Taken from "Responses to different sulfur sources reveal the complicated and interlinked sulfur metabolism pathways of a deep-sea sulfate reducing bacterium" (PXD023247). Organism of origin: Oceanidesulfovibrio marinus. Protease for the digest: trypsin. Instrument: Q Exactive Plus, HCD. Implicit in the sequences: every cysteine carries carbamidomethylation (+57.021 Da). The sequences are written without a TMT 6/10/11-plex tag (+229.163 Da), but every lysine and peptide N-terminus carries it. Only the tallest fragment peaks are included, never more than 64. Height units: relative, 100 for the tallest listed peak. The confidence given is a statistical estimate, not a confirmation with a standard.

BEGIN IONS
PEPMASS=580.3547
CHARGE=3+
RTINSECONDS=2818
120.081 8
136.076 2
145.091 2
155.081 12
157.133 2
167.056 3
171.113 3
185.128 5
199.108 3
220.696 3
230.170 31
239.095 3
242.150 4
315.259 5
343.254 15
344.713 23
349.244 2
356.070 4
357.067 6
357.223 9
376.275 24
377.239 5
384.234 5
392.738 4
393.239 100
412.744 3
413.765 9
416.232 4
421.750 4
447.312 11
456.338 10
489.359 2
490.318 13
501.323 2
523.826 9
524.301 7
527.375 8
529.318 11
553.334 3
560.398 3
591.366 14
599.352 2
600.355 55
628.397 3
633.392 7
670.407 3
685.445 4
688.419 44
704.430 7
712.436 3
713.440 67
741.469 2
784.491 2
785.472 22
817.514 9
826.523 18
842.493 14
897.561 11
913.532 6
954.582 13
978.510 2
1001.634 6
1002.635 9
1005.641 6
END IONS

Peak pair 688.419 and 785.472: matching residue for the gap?
The two peaks differ by 97.053; this matches proline (P), residue mass 97.053.

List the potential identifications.
DALAILAGPPTNK 99%

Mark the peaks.
  155.081 int(GP)
  157.133 int(AL-CO)
  171.113 int(PT-CO)
  185.128 int(AL)
  199.108 int(PT)
  230.170 cleaved tag
  242.150 int(LAG)
  344.713 y4++
  376.275 y1
  384.234 y5-H2O++
  393.239 y5++
  412.744 y6-H2O++
  416.232 b2
  421.750 y6++
  490.318 y2
  501.323 a3
  529.318 b3
  591.366 y3
  600.355 b4
  670.407 y4-H2O
  685.445 a5
  688.419 y4
  713.440 b5
  785.472 y5
  826.523 b6
  842.493 y6
  897.561 b7
  913.532 y7
  954.582 b8

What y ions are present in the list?
y1, y2, y3, y4, y5, y6 and y7.

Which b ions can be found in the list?
b2, b3, b4, b5, b6, b7 and b8.